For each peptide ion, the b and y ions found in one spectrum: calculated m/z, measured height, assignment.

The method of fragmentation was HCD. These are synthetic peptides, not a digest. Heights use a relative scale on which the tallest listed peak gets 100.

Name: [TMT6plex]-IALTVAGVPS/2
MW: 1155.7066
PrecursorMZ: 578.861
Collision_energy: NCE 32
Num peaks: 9
203.103 84 y2
343.254 3 b1
414.291 4 b2
527.375 9 b3
628.423 20 b4
727.492 21 b5
798.529 17 b6
855.550 100 b7
954.619 35 b8

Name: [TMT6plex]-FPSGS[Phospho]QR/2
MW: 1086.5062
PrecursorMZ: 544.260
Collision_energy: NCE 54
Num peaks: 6
175.119 100 y1
303.178 11 y2
377.239 82 b1
474.291 7 b2
561.323 13 b3
618.345 5 b4

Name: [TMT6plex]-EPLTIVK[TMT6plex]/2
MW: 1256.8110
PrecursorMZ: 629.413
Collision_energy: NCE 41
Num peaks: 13
359.213 100 b1
376.276 61 y1
450.310 3 y6++
456.266 13 b2
475.344 46 y2
569.350 15 b3
588.428 23 y3
670.397 28 b4
689.476 31 y4
783.481 17 b5
802.560 7 y5
882.550 10 b6
899.613 63 y6

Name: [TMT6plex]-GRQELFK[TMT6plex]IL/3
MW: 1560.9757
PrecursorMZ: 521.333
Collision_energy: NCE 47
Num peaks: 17
132.102 10 y1
222.150 52 b2++
245.186 10 y2
286.179 22 b3++
287.192 20 b1
350.701 100 b4++
407.243 33 b5++
443.293 52 b2
480.777 35 b6++
571.351 7 b3
602.444 38 y3
700.394 26 b4
749.512 27 y4
813.478 14 b5
862.596 8 y5
960.546 39 b6
991.639 2 y6

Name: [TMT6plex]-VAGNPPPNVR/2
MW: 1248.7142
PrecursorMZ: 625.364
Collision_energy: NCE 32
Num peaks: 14
175.119 36 y1
274.187 7 y2
329.239 42 b1
400.276 21 b2
457.297 11 b3
571.340 100 b4
582.336 9 y5
668.393 13 b5
679.389 59 y6
793.432 12 y7
850.453 26 y8
921.490 57 y9
976.541 9 b8
1075.610 9 b9

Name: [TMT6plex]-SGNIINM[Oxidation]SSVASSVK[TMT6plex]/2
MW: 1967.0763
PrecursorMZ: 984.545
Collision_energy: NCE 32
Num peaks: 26
317.202 20 b1
374.224 10 b2
376.276 100 y1
475.344 28 y2
488.267 65 b3
562.376 37 y3
601.351 89 b4
649.408 49 y4
714.435 79 b5
720.445 58 y5
819.514 21 y6
828.478 47 b6
906.546 31 y7
993.578 37 y8
1062.545 6 b8
1140.613 7 y9
1149.577 9 b9
1248.646 10 b10
1254.656 20 y10
1319.683 8 b11
1367.740 11 y11
1406.715 4 b12
1480.824 3 y12
1493.747 4 b13
1592.815 5 b14
1651.889 2 y14

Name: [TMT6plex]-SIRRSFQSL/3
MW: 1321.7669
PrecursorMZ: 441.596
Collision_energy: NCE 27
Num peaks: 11
132.102 71 y1
219.134 80 y2
293.697 15 b3++
317.202 5 b1
347.193 7 y3
371.748 27 b4++
415.264 12 b5++
488.798 100 b6++
552.827 22 b7++
596.343 15 b8++
737.394 10 y6

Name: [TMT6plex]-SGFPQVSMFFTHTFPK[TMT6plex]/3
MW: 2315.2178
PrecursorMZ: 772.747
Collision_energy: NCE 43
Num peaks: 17
317.202 7 b1
374.224 14 b2
376.276 28 y1
473.328 100 y2
521.292 76 b3
618.345 4 b4
620.397 23 y3
721.445 16 y4
746.403 39 b5
845.472 13 b6
858.503 4 y5
932.504 18 b7
959.551 3 y6
1063.544 9 b8
1210.613 6 b9
1357.681 2 b10
1458.729 2 b11

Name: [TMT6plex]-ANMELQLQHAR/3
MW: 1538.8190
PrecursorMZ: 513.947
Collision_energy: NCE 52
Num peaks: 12
175.119 26 y1
192.111 2 y3++
246.156 13 y2
301.207 36 b1
383.215 8 y3
415.250 100 b2
511.274 7 y4
546.291 28 b3
624.358 7 y5
675.333 24 b4
752.416 3 y6
788.417 3 b5

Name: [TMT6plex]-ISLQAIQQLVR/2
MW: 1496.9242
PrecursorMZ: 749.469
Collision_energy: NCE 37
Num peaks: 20
175.119 94 y1
274.187 9 y2
343.254 76 b1
387.271 9 y3
430.286 47 b2
515.330 4 y4
543.370 29 b3
643.389 14 y5
671.429 52 b4
742.466 84 b5
756.473 15 y6
827.510 31 y7
855.550 60 b6
955.568 31 y8
983.609 28 b7
1068.652 22 y9
1111.667 21 b8
1155.684 100 y10
1224.751 11 b9
1323.820 14 b10

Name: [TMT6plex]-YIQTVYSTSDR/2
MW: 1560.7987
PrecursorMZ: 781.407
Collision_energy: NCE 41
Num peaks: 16
175.119 100 y1
290.146 8 y2
377.178 7 y3
393.234 82 b1
478.226 6 y4
506.318 36 b2
565.258 8 y5
634.376 37 b3
728.321 9 y6
735.424 35 b4
827.389 8 y7
834.492 15 b5
928.437 9 y8
1056.496 11 y9
1169.580 7 y10
1387.694 5 b10

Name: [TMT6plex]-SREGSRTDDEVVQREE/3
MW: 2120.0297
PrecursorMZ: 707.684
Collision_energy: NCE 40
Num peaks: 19
148.060 11 y1
433.204 20 y3
451.754 18 b6++
502.278 10 b7++
559.791 100 b8++
561.263 15 y4
617.305 97 b9++
660.331 30 y5
681.826 36 b10++
688.326 11 y11++
731.360 23 b11++
731.842 20 y12++
759.400 44 y6
760.353 36 y13++
780.894 23 b12++
844.924 15 b13++
888.442 84 y7
1003.469 43 y8
1118.496 10 y9

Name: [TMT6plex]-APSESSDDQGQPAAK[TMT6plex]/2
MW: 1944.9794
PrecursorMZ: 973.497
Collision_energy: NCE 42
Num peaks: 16
301.207 84 b1
376.276 46 y1
398.260 4 b2
447.313 34 y2
485.292 8 b3
518.350 9 y3
614.335 18 b4
615.403 100 y4
701.367 6 b5
800.483 6 y6
903.426 10 b7
928.541 7 y7
1018.453 17 b8
1043.568 4 y8
1146.511 4 b9
1203.533 4 b10

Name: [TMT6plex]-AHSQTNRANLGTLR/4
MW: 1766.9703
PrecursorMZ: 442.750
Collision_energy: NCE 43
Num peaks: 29
175.119 56 y1
219.637 37 b2++
263.153 9 b3++
288.203 11 y2
301.207 100 b1
327.182 6 b4++
342.188 3 b7+++
365.867 1 b8+++
377.706 2 b5++
389.251 10 y3
403.881 3 b9+++
434.727 3 b6++
438.266 40 b2
446.272 39 y4
450.772 3 y8++
507.794 9 y9++
512.778 5 b7++
525.298 8 b3
548.296 2 b8++
558.318 20 y10++
559.356 9 y5
605.318 11 b9++
622.347 7 y11++
653.357 2 b4
665.863 7 y12++
673.399 9 y6
690.371 2 b11++
744.436 13 y7
754.405 1 b5